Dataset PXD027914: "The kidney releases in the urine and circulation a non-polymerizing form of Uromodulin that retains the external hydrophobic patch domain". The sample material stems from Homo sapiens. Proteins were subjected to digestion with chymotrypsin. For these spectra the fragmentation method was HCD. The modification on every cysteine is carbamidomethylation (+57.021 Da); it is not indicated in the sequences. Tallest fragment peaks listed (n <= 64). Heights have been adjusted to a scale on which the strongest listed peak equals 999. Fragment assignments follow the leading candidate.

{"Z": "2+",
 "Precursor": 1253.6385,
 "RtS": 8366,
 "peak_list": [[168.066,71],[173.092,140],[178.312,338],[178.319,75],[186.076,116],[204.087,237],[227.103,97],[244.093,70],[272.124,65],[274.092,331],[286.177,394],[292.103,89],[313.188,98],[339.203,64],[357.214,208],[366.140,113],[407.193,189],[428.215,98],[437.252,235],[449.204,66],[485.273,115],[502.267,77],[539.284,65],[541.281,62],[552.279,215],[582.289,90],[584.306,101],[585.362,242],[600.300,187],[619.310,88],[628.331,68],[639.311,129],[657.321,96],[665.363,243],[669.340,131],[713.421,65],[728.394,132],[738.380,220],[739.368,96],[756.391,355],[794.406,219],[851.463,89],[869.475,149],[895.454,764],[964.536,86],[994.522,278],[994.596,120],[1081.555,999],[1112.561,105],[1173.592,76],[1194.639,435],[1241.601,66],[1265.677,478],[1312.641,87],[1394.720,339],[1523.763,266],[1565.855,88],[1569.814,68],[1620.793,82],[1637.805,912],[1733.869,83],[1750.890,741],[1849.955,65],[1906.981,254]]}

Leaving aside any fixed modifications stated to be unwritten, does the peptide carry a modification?
No modification to report.

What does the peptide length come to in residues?
Number of residues: 23.

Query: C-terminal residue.
Residue: tyrosine (Y).

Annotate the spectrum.
437.252: y3 +RVY | 552.279: y4 +D | 665.363: y5 +L | 794.406: y6 +E | 895.454: y7 +T | 994.522: y8 +V | 1081.555: y9 +S | 1194.639: y10 +L | 1265.677: y11 +A | 1394.720: y12 +E | 1523.763: y13 +E | 1637.805: y14 +N | 1750.890: y15 +I | 1849.955: y16 +V | 1906.981: y17 +G | 173.092: b2 +TA | 286.177: b3 +L | 357.214: b4 +A | 485.273: b5 +Q | 600.300: b6 +D | 657.321: b7 +G | 756.391: b8 +V | 869.475: b9 +I | 1112.561: b11 +NE | 1241.601: b12 +E | 1312.641: b13 +A | 1733.869: y15-NH3 | 339.203: b4-H2O | 582.289: b6-H2O | 639.311: b7-H2O | 738.380: b8-H2O | 739.368: b8-NH3 | 851.463: b9-H2O | 728.394: a8 | 244.093: int(QD) | 272.124: int(DGV) | 313.188: int(LAQ) | 428.215: int(LAQD)

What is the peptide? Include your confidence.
{"TALAQDGVINEEALSVTELDRVY": 0.99}

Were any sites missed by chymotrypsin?
Total missed: 3 (after L3, L14 and L19).